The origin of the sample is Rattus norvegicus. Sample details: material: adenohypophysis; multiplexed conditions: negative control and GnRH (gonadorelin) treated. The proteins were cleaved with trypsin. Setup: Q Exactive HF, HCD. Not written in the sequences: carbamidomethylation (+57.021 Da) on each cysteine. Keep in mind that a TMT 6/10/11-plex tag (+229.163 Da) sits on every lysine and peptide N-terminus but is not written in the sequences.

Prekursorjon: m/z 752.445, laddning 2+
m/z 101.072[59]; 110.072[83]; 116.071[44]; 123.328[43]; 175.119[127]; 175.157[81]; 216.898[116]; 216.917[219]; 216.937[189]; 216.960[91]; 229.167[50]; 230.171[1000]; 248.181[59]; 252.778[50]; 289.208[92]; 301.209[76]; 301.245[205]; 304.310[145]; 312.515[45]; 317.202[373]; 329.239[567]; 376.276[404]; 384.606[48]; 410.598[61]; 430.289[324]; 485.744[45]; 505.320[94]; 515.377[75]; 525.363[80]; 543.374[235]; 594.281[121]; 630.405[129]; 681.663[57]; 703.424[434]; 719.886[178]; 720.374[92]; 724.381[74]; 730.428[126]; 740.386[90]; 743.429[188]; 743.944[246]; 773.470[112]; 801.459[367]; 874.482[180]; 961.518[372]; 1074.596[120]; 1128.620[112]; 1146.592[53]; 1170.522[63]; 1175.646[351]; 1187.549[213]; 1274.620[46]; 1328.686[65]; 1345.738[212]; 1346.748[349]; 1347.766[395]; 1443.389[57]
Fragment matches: y1 +K 376.276 | y2 +E 505.320 | y4 +PT 703.424 | y6 +GN 874.482 | y7 +S 961.518 | y8 +I 1074.596 | y9 +T 1175.646 | b1 +V 329.239 | b2 +T 430.289 | b3 +I 543.374 | b4 +S 630.405 | b6 +GN 801.459 | b9 +PTE 1128.620 | b3-H2O 525.363 | a1 301.245 | a3 515.377 | a6 773.470 | parent-H2O^2 743.429 | parent-NH3^2 743.944 | tag ion 230.171
Suggested sequence: VTISGNPTEK, 0.99
Matched intensity: 57%
Bond coverage: 7 of 9
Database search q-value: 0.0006
Termini: one end was not made by the enzyme
Order taken from the database: G5-N6, P7-T8